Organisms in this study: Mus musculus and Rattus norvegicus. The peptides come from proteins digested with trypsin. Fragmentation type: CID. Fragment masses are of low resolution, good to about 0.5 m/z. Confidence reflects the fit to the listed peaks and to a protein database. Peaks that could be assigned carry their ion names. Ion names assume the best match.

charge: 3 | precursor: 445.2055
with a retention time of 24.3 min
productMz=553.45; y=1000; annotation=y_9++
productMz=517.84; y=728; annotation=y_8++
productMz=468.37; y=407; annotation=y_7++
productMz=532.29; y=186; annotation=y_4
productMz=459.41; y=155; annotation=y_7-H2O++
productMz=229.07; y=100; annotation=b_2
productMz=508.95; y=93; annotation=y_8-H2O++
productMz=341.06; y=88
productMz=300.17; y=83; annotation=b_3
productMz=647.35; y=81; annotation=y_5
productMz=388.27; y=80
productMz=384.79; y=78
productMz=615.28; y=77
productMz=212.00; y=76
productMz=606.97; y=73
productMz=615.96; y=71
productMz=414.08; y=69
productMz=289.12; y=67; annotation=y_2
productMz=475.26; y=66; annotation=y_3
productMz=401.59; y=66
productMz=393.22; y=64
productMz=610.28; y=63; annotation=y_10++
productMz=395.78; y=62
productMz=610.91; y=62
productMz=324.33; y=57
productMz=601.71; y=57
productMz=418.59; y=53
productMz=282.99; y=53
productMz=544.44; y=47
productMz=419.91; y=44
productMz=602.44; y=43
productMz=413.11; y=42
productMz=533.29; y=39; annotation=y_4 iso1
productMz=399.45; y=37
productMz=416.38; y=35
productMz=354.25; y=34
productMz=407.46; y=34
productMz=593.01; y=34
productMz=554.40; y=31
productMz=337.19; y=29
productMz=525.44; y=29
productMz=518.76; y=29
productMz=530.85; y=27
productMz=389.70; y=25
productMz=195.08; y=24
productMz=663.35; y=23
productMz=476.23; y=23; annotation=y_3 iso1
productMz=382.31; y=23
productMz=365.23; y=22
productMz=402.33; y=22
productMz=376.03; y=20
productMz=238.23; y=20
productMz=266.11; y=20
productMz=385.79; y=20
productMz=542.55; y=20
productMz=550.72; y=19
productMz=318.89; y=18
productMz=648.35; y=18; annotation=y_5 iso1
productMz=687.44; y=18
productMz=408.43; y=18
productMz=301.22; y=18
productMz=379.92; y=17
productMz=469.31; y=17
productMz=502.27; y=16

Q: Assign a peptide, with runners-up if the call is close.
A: NNAVC(+57.02)KDGWNR
Estimated probability: 99%

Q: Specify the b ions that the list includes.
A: b2 and b3.

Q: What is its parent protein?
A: Neurexin-3 (Nrxn3, Q6P9K9, Mus musculus), residues 654 to 664; the same sequence is also encoded elsewhere (other genes: 3).